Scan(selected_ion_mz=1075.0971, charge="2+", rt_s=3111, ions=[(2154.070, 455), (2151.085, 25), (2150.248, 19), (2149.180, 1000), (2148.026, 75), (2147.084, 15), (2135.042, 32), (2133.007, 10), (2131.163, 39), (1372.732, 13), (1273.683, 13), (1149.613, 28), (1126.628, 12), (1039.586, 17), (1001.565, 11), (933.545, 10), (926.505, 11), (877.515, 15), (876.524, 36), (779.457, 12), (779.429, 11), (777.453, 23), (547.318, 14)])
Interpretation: KSYIATLVGTDPNTDISLLK (confidence 60%)
Peak identities:
m/z 777.453: b7
m/z 876.524: b8
m/z 933.545: b9
m/z 1149.613: b11
m/z 1273.683: y12
m/z 1372.732: y13
m/z 2149.180: parent

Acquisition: The sample was obtained from Chryseobacterium nematophagum. Experimental condition: material: culture supernatant (secreted proteins); time: overnight culture; extract: TCA precipitation. The protease used was trypsin. What were the spectra measured on? timsTOF HT.